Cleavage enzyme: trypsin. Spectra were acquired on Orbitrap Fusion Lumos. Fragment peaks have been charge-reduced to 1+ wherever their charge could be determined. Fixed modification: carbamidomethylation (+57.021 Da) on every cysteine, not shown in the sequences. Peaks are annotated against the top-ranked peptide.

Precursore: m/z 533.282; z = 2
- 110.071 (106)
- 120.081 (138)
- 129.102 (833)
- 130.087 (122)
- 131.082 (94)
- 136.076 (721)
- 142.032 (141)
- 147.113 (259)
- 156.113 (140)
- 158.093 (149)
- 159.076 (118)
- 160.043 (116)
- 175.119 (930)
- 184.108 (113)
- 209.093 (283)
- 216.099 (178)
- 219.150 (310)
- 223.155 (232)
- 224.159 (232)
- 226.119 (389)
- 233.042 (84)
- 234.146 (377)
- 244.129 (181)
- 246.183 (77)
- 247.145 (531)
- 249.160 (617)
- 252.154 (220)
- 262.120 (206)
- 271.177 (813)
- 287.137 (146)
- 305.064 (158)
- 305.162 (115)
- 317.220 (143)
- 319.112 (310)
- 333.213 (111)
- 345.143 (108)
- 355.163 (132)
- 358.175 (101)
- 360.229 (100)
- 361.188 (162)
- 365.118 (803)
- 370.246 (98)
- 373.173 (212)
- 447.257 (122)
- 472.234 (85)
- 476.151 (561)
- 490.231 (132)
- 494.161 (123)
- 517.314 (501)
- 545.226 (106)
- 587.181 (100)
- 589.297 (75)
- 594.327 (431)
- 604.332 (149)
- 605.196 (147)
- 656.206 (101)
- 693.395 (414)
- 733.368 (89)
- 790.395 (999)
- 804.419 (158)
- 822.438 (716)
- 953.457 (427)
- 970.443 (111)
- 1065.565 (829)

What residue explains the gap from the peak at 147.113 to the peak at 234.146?
The difference is 87.033, which corresponds to serine (S), residue mass 87.032.

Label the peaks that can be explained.
147.113: y_1 | 234.146: y_2 | 333.213: y_3 | 447.257: y_4 | 594.327: y_5 | 693.395: y_6 | 822.438: y_7 | 244.129: b_2 | 373.173: b_3 | 129.102: y_1-H2O | 130.087: y_1-NH3 | 804.419: y_7-H2O | 226.119: b_2-H2O | 355.163: b_3-H2O | 358.175: b_6-H2O++ | 1065.565: p | 361.188: internal-VFN | 490.231: internal-EVFN | 120.081: Imm-F

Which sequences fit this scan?
DKEVFNVSK
Certainty: 0.99
Not ruled out: none close

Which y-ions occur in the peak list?
y1, y2, y3, y4, y5, y6 and y7.

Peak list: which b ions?
b2 and b3.